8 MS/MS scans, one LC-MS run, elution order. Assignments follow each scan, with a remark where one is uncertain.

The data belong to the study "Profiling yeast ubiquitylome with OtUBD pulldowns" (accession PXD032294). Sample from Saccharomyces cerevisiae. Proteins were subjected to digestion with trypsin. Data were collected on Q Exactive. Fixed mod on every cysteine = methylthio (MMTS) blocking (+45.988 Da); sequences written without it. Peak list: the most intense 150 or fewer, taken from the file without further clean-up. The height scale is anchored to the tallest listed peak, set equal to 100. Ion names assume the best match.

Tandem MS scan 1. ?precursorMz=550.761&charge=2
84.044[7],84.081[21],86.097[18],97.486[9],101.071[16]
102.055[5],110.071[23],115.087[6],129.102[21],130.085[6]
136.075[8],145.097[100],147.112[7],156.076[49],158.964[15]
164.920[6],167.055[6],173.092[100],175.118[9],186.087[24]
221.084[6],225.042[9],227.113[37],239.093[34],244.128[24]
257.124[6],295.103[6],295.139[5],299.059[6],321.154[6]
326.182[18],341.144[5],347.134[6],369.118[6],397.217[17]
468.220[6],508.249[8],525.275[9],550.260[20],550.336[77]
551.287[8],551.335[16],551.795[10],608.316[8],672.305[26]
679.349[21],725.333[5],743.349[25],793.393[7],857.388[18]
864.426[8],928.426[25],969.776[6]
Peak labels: none
First choice: none found
Measured neutral mass: 1099.507 Da

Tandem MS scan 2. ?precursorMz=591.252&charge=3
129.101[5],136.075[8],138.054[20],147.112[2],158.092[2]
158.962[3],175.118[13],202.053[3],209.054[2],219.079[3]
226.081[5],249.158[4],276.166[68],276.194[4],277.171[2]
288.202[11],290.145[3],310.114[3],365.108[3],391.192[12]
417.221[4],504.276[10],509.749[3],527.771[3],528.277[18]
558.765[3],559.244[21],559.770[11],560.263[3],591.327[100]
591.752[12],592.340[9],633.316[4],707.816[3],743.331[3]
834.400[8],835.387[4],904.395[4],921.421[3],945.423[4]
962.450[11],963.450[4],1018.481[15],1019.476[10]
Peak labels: none
First choice: unassigned
Measured neutral mass: 1770.734 Da

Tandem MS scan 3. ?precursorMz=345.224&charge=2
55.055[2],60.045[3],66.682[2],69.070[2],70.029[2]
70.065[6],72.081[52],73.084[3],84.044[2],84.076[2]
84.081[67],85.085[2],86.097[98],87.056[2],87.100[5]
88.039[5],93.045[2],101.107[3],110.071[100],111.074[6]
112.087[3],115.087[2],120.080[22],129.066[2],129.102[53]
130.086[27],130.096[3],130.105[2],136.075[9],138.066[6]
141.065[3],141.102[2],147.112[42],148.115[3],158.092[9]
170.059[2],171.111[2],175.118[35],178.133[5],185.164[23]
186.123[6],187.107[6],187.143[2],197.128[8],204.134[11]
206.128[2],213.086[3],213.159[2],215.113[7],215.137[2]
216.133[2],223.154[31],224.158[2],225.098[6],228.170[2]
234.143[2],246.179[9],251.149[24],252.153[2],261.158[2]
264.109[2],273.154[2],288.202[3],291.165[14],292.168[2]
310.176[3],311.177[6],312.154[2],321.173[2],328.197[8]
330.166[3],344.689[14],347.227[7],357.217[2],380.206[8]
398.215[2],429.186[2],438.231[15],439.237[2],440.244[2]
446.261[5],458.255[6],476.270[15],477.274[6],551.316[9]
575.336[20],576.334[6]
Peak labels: none
First choice: not identified
Measured neutral mass: 688.433 Da

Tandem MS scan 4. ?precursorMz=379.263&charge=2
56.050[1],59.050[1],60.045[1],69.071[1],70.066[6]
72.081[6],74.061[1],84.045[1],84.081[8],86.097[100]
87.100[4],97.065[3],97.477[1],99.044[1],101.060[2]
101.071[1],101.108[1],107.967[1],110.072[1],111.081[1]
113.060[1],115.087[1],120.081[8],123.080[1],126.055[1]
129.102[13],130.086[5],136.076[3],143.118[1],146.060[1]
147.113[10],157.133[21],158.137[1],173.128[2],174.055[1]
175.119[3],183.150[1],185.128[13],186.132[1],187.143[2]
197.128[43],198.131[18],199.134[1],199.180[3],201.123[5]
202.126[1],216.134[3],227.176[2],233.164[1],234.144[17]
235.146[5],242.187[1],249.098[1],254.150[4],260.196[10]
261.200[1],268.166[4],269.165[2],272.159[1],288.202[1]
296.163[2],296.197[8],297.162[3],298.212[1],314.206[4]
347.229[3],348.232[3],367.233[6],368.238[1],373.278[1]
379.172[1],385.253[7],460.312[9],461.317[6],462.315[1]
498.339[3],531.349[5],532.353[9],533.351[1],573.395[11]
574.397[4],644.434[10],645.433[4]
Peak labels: imm. S 60.045 | imm. K-NH3 84.081 | imm. L/I 86.097 | imm. L/I+i 87.100 | imm. K 101.108 | y1-H2O 129.102 | y1-NH3 130.086 | y1 147.113 | a2 157.133 | a2+i 158.137 | LS-CO internal 173.128 | b2 185.128 | b2+i 186.132 | IL-CO internal 199.180 | LS internal 201.123 | LS internal+i 202.126 | IL internal 227.176 | y2-H2O 242.187 | ALS-H2O internal 254.150 | y2 260.196 | y2+i 261.200 | ALS internal 272.159 | b3 298.212 | y6-NH3^2 314.206 | b4-H2O 367.233 | b4-H2O+i 368.238 | y3 373.278 | y4 460.312 | y4+i 461.317 | y5 573.395 | y5+i 574.397 | y6 644.434 | y6+i 645.433
First choice: LALSILK, probability 0.45; or IAISLLK, probability 0.45
The I/L forms fit the peaks equally well.
Measured neutral mass: 756.511 Da

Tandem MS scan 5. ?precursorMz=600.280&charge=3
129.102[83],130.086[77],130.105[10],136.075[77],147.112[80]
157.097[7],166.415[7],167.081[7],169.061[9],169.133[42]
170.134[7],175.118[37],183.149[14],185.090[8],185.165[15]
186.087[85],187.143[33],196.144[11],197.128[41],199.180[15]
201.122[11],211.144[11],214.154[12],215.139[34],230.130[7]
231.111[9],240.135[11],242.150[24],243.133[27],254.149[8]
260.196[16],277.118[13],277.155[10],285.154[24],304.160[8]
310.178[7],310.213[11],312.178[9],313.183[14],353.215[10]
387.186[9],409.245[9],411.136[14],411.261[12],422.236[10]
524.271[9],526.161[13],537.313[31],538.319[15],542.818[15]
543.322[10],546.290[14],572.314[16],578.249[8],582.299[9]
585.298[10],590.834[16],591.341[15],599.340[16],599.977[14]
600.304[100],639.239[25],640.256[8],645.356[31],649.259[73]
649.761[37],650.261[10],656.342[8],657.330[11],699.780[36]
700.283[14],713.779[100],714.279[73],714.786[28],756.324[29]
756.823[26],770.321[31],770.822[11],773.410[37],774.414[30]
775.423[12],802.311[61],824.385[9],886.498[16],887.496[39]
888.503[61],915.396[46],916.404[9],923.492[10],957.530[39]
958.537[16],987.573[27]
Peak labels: y1-H2O 129.102 | y1-NH3 130.086 | y1-H2O+i 130.105 | y1 147.112 | a2 157.097 | b2-H2O 167.081 | b2 185.090 | y3^2 187.143 | y2 260.196 | b7^2 387.186 | b12^2 713.779 | b12^2+i 714.279 | b12^2+2i 714.786 | b13^2 770.321 | b13^2+i 770.822
First choice: SPTKETEELCM(+15.99)DLLK, probability 0.45; or another sequence or form, probability 0.55
Measured neutral mass: 1797.818 Da

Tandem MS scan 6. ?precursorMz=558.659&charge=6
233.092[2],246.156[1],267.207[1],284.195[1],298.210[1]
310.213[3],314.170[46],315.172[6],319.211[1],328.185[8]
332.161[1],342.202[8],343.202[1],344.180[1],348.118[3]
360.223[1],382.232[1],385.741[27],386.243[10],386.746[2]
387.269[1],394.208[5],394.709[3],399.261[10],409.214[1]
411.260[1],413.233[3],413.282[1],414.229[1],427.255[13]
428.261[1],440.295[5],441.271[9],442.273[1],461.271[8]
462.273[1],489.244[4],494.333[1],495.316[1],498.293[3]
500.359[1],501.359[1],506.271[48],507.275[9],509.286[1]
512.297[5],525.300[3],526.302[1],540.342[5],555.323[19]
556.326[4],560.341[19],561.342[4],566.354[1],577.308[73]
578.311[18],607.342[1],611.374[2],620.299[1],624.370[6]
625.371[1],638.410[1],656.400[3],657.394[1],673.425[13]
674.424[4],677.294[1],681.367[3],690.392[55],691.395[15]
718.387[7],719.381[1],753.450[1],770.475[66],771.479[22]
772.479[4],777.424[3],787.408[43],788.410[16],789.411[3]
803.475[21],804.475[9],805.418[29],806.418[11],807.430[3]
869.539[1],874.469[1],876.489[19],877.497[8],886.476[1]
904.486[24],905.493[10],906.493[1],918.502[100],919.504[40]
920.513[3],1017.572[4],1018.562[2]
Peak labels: none
First choice: no confident match
Measured neutral mass: 3345.910 Da

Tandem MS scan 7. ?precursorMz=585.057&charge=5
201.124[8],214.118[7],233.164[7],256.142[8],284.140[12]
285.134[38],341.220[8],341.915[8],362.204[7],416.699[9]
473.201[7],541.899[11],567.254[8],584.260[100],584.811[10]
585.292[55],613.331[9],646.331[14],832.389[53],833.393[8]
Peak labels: none
First choice: no peptide assigned
Measured neutral mass: 2920.249 Da

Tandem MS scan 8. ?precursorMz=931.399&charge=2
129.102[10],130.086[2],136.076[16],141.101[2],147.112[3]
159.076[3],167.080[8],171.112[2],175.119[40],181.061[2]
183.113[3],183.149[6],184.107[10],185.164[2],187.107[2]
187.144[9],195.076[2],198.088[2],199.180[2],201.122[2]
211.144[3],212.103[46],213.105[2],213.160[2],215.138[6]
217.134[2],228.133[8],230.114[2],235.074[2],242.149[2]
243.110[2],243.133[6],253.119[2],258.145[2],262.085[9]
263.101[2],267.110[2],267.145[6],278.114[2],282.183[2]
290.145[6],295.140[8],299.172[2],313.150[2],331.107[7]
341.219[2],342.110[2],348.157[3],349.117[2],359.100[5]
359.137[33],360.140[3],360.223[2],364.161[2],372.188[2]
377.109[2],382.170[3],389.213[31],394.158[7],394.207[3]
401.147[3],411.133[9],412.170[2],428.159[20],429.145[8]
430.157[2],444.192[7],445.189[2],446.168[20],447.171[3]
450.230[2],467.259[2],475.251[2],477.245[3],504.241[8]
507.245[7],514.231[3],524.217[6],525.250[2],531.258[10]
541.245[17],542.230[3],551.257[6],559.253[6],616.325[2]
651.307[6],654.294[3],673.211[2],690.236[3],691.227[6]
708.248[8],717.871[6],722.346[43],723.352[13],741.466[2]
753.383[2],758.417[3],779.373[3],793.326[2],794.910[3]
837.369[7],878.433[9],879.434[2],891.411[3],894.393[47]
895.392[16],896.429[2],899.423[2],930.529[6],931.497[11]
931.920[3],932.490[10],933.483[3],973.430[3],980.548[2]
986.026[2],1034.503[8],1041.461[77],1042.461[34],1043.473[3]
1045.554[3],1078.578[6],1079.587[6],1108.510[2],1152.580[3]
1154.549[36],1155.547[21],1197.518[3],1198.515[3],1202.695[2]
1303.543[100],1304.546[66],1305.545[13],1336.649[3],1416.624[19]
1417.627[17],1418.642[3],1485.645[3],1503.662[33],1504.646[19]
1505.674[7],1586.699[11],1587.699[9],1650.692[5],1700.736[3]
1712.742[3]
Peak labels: none
First choice: no confident match
Measured neutral mass: 1860.783 Da